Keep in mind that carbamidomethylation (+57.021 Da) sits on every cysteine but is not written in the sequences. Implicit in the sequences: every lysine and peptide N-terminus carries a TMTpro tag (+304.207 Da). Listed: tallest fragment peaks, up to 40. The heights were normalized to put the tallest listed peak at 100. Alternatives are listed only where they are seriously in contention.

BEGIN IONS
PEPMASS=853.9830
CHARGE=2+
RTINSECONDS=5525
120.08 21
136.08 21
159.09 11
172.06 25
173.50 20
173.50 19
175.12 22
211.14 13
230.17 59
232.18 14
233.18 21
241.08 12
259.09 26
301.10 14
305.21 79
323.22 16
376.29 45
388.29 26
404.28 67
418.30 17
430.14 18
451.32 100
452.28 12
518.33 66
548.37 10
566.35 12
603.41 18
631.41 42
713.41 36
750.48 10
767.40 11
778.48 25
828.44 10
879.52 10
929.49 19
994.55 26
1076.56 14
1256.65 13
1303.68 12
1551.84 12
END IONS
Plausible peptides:
1. VNLFTDFDK [99%]
Error: -1.3 ppm
Bonds covered: 8 of 8
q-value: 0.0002
From protein: Eukaryotic translation initiation factor 3 subunit B (Eif3b, Q4G061)
Location: 246-254
Organism: Rattus norvegicus
Measured neutral mass: 1705.951 Da
Fragment matches:
  120.08 imm(F)
  305.21 cleaved tag
  376.29 a1
  404.28 b1
  451.32 y1
  518.33 b2
  566.35 y2
  603.41 a3
  631.41 b3
  713.41 y3
  750.48 a4
  778.48 b4
  828.44 y4
  879.52 b5
  929.49 y5
  994.55 b6
  1076.56 y6
  1256.65 b8
  1303.68 y8

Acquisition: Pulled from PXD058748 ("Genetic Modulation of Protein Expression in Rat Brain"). organism=Rattus norvegicus. Sample details: material: whole brain. Proteins were digested with trypsin. Data were collected with HCD fragmentation on Orbitrap Fusion.